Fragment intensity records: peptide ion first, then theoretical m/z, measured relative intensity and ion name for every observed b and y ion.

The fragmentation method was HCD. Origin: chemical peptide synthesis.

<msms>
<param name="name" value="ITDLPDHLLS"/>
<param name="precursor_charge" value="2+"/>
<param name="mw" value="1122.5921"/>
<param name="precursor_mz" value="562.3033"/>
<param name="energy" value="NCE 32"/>
<Mz>106.050 110.071 215.139 219.134 330.166 396.698 443.250 453.240 469.277 584.304 681.357 792.389 794.441 905.473 909.468 1010.515 1018.557</Mz>
<rel>60 130 679 60 699 100 110 80 200 70 999 450 370 420 699 599 50</rel>
<label>"y1" "immonium H" "b2" "y2" "b3" "b7++" "b4" "b8++" "y4" "y5" "y6" "b7" "y7" "b8" "y8" "y9" "b9"</label>
</msms>

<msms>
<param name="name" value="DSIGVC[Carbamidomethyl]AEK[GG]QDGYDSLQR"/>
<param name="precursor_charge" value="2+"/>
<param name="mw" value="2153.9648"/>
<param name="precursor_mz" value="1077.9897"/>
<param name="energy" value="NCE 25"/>
<Mz>175.119 203.066 303.178 316.150 373.172 416.262 472.240 503.294 618.321 632.271 703.308 726.839 762.358 781.384 832.351 838.405 842.373 891.907 920.418 953.432 976.960 1020.476 1074.488 1081.491 1202.547 1317.574 1323.629 1452.671 1523.708 1537.659 1652.686 1683.739 1782.807 1839.829 1980.860</Mz>
<rel>140 30 130 30 300 70 200 360 230 90 80 20 40 80 110 470 659 240 999 460 400 340 230 509 140 200 430 310 300 60 80 420 30 70 30</rel>
<label>"y1" "b2" "y2" "b3" "b4" "y3" "b5" "y4" "y5" "b6" "b7" "y11++" "y12++" "y6" "b8" "y7" "y13++" "y14++" "y15++" "y8" "y16++" "y17++" "b9" "y9" "b10" "b11" "y10" "y11" "y12" "b13" "b14" "y13" "y14" "y15" "b17"</label>
</msms>

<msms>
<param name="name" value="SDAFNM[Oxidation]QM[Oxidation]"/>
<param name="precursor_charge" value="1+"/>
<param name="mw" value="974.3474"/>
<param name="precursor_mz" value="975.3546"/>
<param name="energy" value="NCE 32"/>
<Mz>166.053 203.066 274.103 294.112 421.172 441.147 535.215 555.190 682.250</Mz>
<rel>244 197 837 999 186 871 256 337 314</rel>
<label>"y1" "b2" "b3" "y2" "b4" "y3" "b5" "y4" "b6"</label>
</msms>

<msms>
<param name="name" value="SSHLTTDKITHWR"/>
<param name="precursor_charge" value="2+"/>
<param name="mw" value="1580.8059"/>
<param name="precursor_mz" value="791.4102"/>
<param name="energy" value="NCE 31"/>
<Mz>175.119 312.130 361.198 425.214 498.257 526.262 579.307 599.305 627.310 635.849 704.378 712.389 742.337 747.894 840.484 870.432 955.511 983.516 1056.558 1084.563 1157.606 1221.622 1270.690 1407.702</Mz>
<rel>150 859 100 400 120 140 30 230 20 100 509 150 130 120 400 60 190 60 400 40 999 50 450 60</rel>
<label>"y1" "b3" "y2" "b4" "y3" "b5" "y9++" "y4" "b6" "y10++" "y11++" "y5" "b7" "y12++" "y6" "b8" "y7" "b9" "y8" "b10" "y9" "b11" "y10" "b12"</label>
</msms>

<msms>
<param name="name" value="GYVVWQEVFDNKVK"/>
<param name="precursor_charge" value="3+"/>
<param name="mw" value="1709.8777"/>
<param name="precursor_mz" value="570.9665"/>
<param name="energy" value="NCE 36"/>
<Mz>147.113 221.092 246.181 320.160 374.276 375.711 488.319 603.346 605.308 646.835 696.370 733.367 750.414 849.483 978.525 1106.584 1292.663</Mz>
<rel>230 999 140 400 120 70 320 230 30 180 70 40 699 360 709 290 130</rel>
<label>"y1" "b2" "y2" "b3" "y3" "y6++" "y4" "y5" "b5" "y10++" "y11++" "b6" "y6" "y7" "y8" "y9" "y10"</label>
</msms>

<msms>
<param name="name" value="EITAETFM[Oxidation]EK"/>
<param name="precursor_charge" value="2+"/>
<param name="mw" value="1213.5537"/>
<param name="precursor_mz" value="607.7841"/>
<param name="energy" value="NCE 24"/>
<Mz>147.113 243.134 276.155 344.182 400.678 415.219 423.191 436.197 486.721 543.263 544.261 570.259 645.309 671.307 800.349 871.387 939.413 972.434</Mz>
<rel>30 320 50 80 10 20 100 40 340 20 30 190 10 639 679 450 20 999</rel>
<label>"y1" "b2" "y2" "b3" "y6++" "b4" "y3" "y7++" "y8++" "y9++" "b5" "y4" "b6" "y5" "y6" "y7" "b8" "y8"</label>
</msms>

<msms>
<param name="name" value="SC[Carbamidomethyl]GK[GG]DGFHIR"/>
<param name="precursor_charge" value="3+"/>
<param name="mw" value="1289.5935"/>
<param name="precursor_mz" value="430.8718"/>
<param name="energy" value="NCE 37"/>
<Mz>175.119 213.135 248.070 286.669 288.203 315.180 372.693 425.262 493.762 572.330 629.352 744.379 986.517</Mz>
<rel>480 210 110 30 410 90 80 519 80 120 709 999 40</rel>
<label>"y1" "y3++" "b2" "y4++" "y2" "y5++" "y6++" "y3" "y7++" "y4" "y5" "y6" "y7"</label>
</msms>

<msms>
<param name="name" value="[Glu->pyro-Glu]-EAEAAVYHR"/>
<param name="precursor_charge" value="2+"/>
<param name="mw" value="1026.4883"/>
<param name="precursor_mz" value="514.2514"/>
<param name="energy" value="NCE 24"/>
<Mz>175.119 183.076 287.658 312.119 312.178 323.177 358.696 383.156 423.217 454.193 475.241 553.262 574.310 645.347 716.384 853.384</Mz>
<rel>160 60 30 300 250 100 260 579 120 799 999 250 589 440 130 80</rel>
<label>"y1" "b2" "y4++" "b3" "y2" "y5++" "y6++" "b4" "y7++" "b5" "y3" "b6" "y4" "y5" "y6" "b8"</label>
</msms>

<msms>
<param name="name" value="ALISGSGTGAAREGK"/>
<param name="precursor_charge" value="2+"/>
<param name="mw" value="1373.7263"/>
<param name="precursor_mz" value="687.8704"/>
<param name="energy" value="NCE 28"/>
<Mz>185.128 204.134 298.213 385.245 495.752 539.268 560.315 595.810 652.352 688.374 789.421 846.443 933.475 990.496 1077.528 1171.607 1190.612</Mz>
<rel>70 20 30 20 20 100 10 140 20 999 20 40 30 70 140 10 30</rel>
<label>"b2" "y2" "b3" "b4" "y11++" "y12++" "y5" "y13++" "y14++" "y7" "y8" "y9" "y10" "y11" "y12" "b13" "y13"</label>
</msms>

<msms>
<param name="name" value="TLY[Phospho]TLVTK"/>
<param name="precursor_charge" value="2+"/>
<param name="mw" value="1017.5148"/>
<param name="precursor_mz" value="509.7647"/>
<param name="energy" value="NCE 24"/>
<Mz>147.113 215.139 248.160 347.229 458.169 459.241 460.313 559.216 561.361 672.300 771.369 804.390 917.474</Mz>
<rel>50 300 100 50 70 230 20 30 90 30 30 999 80</rel>
<label>"y1" "b2" "y2" "y3" "b3" "y7++" "y4" "b4" "y5" "b5" "b6" "y6" "y7"</label>
</msms>

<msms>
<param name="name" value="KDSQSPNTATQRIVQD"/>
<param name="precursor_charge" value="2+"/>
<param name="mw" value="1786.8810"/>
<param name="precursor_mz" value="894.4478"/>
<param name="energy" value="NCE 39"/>
<Mz>134.045 244.129 262.103 331.161 361.172 459.220 546.252 621.826 630.357 657.823 714.365 757.348 758.416 763.900 827.929 830.400 858.395 859.463 929.432 930.500 1031.548 1145.591 1242.644 1329.676 1544.766</Mz>
<rel>40 480 130 500 20 90 140 20 150 150 40 30 150 20 30 90 20 310 20 310 240 170 999 300 20</rel>
<label>"y1" "b2" "y2" "b3" "y3" "b4" "b5" "y11++" "y5" "b12++" "b13++" "b7" "y6" "b14++" "b15++" "y15++" "b8" "y7" "b9" "y8" "y9" "y10" "y11" "y12" "y14"</label>
</msms>

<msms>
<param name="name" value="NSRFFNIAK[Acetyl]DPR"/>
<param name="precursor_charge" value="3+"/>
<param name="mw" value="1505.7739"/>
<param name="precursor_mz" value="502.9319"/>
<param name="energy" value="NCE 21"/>
<Mz>272.172 279.156 314.674 371.216 383.685 387.199 440.227 475.746 557.304 560.799 618.312 628.341 652.320 696.873 741.425 766.363 879.447 950.484</Mz>
<rel>769 90 120 100 290 110 260 70 689 60 70 999 120 80 100 629 200 120</rel>
<label>"y2" "y4++" "y5++" "y6++" "b6++" "y3" "b7++" "b8++" "y4" "b9++" "b10++" "y5" "b5" "y11++" "y6" "b6" "b7" "b8"</label>
</msms>

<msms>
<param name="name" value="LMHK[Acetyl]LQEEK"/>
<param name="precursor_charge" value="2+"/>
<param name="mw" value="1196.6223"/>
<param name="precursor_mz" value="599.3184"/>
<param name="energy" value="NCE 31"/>
<Mz>147.113 245.132 276.155 382.191 397.223 405.198 477.256 533.257 542.776 552.296 646.341 665.380 793.439 816.446 922.482 953.505 1051.524 1084.546</Mz>
<rel>170 30 120 160 10 60 999 70 260 140 230 90 50 350 90 330 50 40</rel>
<label>"y1" "b2" "y2" "b3" "b6++" "y3" "y7++" "y4" "y8++" "b4" "y5" "b5" "b6" "y6" "b7" "y7" "b8" "y8"</label>
</msms>